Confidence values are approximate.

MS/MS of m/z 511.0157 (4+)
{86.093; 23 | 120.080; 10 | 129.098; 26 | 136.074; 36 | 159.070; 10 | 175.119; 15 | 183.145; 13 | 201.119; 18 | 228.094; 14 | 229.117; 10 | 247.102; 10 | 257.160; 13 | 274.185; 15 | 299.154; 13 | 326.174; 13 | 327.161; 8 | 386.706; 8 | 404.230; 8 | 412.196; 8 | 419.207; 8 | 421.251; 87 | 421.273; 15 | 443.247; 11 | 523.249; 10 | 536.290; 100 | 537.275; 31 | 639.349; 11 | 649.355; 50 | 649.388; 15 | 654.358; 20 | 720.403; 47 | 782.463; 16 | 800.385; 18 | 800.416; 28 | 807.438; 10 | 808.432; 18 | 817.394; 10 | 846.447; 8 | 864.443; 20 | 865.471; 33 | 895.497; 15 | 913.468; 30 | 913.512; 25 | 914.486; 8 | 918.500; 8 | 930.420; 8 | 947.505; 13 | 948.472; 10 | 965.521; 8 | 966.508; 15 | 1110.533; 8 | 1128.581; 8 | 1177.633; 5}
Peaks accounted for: immonium L/I (86.09), immonium F (120.08), immonium Y (136.07), y1 (175.12), internal-LD (229.12), y2-NH3 (257.16), y2 (274.19), y3-NH3 (404.23), y3 (421.25), y4 (536.29), y5 (649.36), y6 (720.40), b8 (800.39), y7 (807.44), y8-H2O (846.45), y8 (864.44), b9 (913.47), y9-H2O (947.51), y9-NH3 (948.47), y9 (965.52), y10-H2O (1110.53), y10 (1128.58)
Candidate sequences:
* MKPLDGSALYTGSALDFVR (confidence 0.99)
Mass error: -0.6 ppm | Explained intensity: 55% | Bonds covered: 11 of 18 | Protein: Collagen alpha-3(VI) chain (COL6A3, P12111) | Residues: 515-533 | Order not fixed by the main ion series: M1-A8

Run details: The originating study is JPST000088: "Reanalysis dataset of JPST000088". Sample source (organism): Homo sapiens. Proteolysis: trypsin. Acquisition was done on TripleTOF 5600.